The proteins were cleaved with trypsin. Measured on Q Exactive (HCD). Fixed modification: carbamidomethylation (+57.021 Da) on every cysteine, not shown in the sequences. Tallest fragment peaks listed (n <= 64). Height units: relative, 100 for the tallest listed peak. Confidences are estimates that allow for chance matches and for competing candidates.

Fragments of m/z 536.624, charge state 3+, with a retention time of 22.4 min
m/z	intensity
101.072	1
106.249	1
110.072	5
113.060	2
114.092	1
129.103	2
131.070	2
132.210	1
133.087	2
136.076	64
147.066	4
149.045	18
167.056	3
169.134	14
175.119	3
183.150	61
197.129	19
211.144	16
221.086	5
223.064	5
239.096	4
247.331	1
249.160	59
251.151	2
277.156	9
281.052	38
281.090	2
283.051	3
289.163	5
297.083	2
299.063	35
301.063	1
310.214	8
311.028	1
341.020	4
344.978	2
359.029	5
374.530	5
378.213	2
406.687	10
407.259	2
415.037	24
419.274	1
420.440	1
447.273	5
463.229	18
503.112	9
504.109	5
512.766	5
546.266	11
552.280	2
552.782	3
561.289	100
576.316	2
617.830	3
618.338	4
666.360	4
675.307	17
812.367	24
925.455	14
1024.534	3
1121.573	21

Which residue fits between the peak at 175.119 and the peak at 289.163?
The separation is 114.044, consistent with asparagine (N) at residue mass 114.043.

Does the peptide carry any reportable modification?
None to report.

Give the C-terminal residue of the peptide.
Arginine, written R.

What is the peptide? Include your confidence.
YIPIPVLHEGAENR [almost certain]

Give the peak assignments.
110.072 [Imm-H], 136.076 [Imm-Y], 169.134 [PV-CO internal], 175.119 [y1], 183.150 [IP-CO internal], 197.129 [PV internal], 211.144 [IP internal], 249.160 [a2], 251.151 [LH internal], 277.156 [b2], 289.163 [y2], 310.214 [IPV internal], 406.687 [y7²⁺], 447.273 [PVLH internal], 463.229 [y8²⁺], 512.766 [y9²⁺], 546.266 [y5], 552.280 [y10-H2O²⁺], 552.782 [y10-NH3²⁺], 561.289 [y10²⁺], 576.316 [PVLHE internal], 617.830 [y11²⁺], 666.360 [y12²⁺], 675.307 [y6], 812.367 [y7], 925.455 [y8], 1121.573 [y10]

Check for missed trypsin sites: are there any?
Missed cleavages: none.

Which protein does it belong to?
BAG family molecular chaperone regulator 3 (BAG3, O95817), residues 93 to 106.

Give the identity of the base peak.
The peak at m/z 561.289 is y10²⁺: the last 10 residues (PVLHEGAENR), charge 2+.